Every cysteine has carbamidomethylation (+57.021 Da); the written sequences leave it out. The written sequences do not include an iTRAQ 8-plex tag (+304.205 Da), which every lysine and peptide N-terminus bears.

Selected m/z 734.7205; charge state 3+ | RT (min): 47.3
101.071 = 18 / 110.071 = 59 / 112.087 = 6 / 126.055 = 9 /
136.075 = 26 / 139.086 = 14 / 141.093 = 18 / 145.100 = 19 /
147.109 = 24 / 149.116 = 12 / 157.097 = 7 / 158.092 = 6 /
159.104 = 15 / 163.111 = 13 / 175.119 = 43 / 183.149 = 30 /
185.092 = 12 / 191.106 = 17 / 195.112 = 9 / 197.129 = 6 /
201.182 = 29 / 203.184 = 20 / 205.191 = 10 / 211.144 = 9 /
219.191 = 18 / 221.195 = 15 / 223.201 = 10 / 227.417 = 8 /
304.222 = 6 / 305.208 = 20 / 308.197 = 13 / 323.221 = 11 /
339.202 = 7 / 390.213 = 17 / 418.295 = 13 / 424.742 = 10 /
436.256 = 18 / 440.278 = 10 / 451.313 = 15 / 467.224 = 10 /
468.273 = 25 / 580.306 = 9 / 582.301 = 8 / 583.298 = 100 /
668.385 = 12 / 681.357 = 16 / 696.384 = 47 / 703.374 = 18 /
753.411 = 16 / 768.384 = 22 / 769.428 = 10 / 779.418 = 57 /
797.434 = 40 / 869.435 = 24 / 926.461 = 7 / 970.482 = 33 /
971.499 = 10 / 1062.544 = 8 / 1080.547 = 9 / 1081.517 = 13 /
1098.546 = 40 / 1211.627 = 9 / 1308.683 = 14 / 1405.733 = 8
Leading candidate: YDLTPPIQTTSTLYER - firm
Modified residues: only the fixed ones; Elemental formula: C92[13C]7H156N23[15N]O32; Monoisotopic mass: 2201.1523 Da; Share of listed intensity explained: 59%; Bond coverage: 14 of 15; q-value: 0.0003; Order taken from the database: Y14-E15
Marked peaks:
101.071 = 18 immonium Q / 110.071 = 59 ? / 112.087 = 6 immonium R-NH3 / 126.055 = 9 ? /
136.075 = 26 immonium Y / 139.086 = 14 ? / 141.093 = 18 ? / 145.100 = 19 ? /
147.109 = 24 ? / 149.116 = 12 ? / 157.097 = 7 ? / 158.092 = 6 y1-NH3 /
159.104 = 15 ? / 163.111 = 13 ? / 175.119 = 43 y1 / 183.149 = 30 int. PI-CO /
185.092 = 12 ? / 191.106 = 17 ? / 195.112 = 9 int. PP / 197.129 = 6 ? /
201.182 = 29 ? / 203.184 = 20 ? / 205.191 = 10 ? / 211.144 = 9 int. PI /
219.191 = 18 ? / 221.195 = 15 ? / 223.201 = 10 ? / 227.417 = 8 ? /
304.222 = 6 ? / 305.208 = 20 ? / 308.197 = 13 int. PPI / 323.221 = 11 ? /
339.202 = 7 int. PIQ / 390.213 = 17 ? / 418.295 = 13 ? / 424.742 = 10 ? /
436.256 = 18 int. PPIQ / 440.278 = 10 a1 / 451.313 = 15 ? / 467.224 = 10 y3 /
468.273 = 25 b1 / 580.306 = 9 y4 / 582.301 = 8 ? / 583.298 = 100 b2 /
668.385 = 12 a3 / 681.357 = 16 y5 / 696.384 = 47 b3 / 703.374 = 18 y12++ /
753.411 = 16 ? / 768.384 = 22 y6 / 769.428 = 10 ? / 779.418 = 57 b4-H2O /
797.434 = 40 b4 / 869.435 = 24 y7 / 926.461 = 7 ? / 970.482 = 33 y8 /
971.499 = 10 ? / 1062.544 = 8 ? / 1080.547 = 9 y9-H2O / 1081.517 = 13 y9-NH3 /
1098.546 = 40 y9 / 1211.627 = 9 y10 / 1308.683 = 14 y11 / 1405.733 = 8 y12

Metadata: The sample derives from Capra hircus. Experimental condition: strain: Anhui white goat; material: ovary; itraq mix: prepubertal and pubertal ovaries. Protease: trypsin. Instrument: Q Exactive HF.